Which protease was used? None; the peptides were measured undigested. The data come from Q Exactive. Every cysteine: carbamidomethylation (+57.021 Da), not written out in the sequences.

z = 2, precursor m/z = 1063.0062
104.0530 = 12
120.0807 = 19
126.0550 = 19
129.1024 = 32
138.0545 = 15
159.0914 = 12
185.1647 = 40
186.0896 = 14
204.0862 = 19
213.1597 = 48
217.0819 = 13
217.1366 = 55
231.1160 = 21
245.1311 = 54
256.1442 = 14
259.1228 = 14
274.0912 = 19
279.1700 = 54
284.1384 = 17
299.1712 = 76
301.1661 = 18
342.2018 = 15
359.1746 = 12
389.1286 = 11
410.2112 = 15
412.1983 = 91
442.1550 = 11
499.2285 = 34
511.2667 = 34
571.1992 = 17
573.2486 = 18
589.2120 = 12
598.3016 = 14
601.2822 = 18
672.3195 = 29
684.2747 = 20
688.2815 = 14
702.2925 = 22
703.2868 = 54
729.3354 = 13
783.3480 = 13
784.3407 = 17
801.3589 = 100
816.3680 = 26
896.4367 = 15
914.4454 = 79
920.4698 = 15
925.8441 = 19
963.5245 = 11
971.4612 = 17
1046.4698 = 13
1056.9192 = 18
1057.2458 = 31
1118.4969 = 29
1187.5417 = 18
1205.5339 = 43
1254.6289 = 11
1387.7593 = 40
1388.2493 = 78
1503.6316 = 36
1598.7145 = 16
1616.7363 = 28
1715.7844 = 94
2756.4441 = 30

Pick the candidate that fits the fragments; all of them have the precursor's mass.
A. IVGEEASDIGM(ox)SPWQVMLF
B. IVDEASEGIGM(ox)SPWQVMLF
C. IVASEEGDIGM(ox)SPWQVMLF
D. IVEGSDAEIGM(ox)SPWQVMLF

Candidate D, IVEGSDAEIGM(ox)SPWQVMLF. Matches among the b and y ions: 11 for A, 11 for B, 11 for C and 14 for D.

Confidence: secure, 99%
Assigned peaks:
y(2): 279.1700
y(3): 410.2112
y(7): 920.4698
b(2): 213.1597
b(3): 342.2018
b(6): 601.2822
b(7): 672.3195
b(8): 801.3589
b(9): 914.4454
b(10): 971.4612
b(11): 1118.4969
b(12): 1205.5339
b(15): 1616.7363
b(16): 1715.7844
b(8)-H2O: 783.3480
b(9)-H2O: 896.4367
b(15)-H2O: 1598.7145
a(2): 185.1647
internal QVM: 359.1746
internal EGSD: 389.1286
internal PWQ: 412.1983
internal SPWQ: 499.2285
internal PWQV: 511.2667
Imm-M: 104.0530
Imm-F: 120.0807
Imm-W: 159.0914